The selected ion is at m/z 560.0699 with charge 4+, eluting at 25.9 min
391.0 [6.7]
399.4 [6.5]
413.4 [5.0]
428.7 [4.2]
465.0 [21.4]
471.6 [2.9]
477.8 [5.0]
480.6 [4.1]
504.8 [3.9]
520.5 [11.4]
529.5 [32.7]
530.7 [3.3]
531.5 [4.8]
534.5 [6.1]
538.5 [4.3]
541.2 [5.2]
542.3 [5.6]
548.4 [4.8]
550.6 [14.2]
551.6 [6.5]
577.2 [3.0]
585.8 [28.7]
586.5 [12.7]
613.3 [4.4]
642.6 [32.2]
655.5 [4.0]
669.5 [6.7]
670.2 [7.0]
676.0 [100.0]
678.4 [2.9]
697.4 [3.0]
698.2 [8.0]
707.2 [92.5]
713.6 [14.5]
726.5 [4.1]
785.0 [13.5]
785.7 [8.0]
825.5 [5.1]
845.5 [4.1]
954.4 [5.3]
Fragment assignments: 465.0 -> y10(2+) | 520.5 -> y11-H2O(2+) | 529.5 -> y11(2+) | 541.2 -> b5 | 585.8 -> y12(2+) | 642.6 -> y13(2+) | 655.5 -> b12(2+) | 669.5 -> b6 | 676.0 -> y20(3+) | 707.2 -> y14(2+) | 713.6 -> y21(3+) | 726.5 -> b7 | 785.0 -> y16(2+) | 825.5 -> b8 | 954.4 -> b9
Possible identities:
  VIKEAQGVEIIEGNGGPGTIKK (confidence 0.99)
Theoretical neutral mass: 2236.2427 Da
Mass error: +3.5 ppm
Explained intensity: 73%
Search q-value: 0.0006

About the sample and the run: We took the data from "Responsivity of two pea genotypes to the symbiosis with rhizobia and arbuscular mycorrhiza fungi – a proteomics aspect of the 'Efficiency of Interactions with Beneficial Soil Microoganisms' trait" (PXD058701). The sample derives from Lathyrus oleraceus. Recorded for this sample: strain: k-3358 (low responsive); material: root; treatment: Rhizobium leguminosarum bv. viciae RCAM 1026 + arbuscular mycorrhizal fungi; time: 4 weeks growth; medium: non-sterile soil. The digesting enzyme was trypsin. Acquisition details: instrument LTQ Orbitrap, fragmentation CID. Expect fragment mass errors of up to 0.5 m/z.